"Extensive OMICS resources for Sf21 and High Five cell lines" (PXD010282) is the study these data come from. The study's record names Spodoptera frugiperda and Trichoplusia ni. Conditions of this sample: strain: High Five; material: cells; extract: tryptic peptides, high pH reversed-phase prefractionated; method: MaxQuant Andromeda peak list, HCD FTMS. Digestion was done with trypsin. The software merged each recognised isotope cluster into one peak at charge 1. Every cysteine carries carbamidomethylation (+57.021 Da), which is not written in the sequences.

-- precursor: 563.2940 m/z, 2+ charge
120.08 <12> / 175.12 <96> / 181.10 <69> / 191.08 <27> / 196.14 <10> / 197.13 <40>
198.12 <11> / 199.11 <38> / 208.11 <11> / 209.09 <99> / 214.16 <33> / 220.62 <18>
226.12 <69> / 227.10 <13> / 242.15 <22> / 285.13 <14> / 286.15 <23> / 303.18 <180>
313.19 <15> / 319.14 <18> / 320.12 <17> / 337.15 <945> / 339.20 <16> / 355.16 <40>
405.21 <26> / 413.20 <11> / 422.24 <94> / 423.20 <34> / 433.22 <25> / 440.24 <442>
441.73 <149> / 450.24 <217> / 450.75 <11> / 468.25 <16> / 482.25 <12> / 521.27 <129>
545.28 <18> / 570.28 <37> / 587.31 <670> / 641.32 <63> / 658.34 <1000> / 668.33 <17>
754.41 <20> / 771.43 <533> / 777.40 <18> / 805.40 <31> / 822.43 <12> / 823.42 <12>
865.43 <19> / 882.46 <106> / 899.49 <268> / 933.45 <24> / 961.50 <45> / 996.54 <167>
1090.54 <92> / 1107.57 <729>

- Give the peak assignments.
  m/z 175.12: y1
m/z 303.18: y2
m/z 440.24: y3
m/z 587.31: y4
m/z 658.34: y5
m/z 771.43: y6
m/z 899.49: y7
m/z 996.54: y8
m/z 227.10: b2
m/z 355.16: b3
m/z 468.25: b4
m/z 823.42: b7
m/z 286.15: y2-17
m/z 570.28: y4-17
m/z 641.32: y5-17
m/z 754.41: y6-17
m/z 882.46: y7-17
m/z 441.73: y7-17^2
m/z 209.09: b2-18
m/z 337.15: b3-18
m/z 450.24: b4-18
m/z 521.27: b5-18
m/z 805.40: b7-18
m/z 933.45: b8-18
m/z 199.11: a2
m/z 198.12: int. PQ-28
m/z 214.16: int. QL-28
m/z 226.12: int. PQ
m/z 242.15: int. QL
m/z 285.13: int. FH
m/z 313.19: int. QLA
m/z 339.20: int. PQL
m/z 413.20: int. FHQ
m/z 120.08: imm. F

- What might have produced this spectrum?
  1. EPQLAFHQR (very strong)

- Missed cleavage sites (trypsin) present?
  No, none.

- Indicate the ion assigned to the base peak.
  The ion y5 accounts for m/z 658.34: the last 5 residues (AFHQR), charge 1+.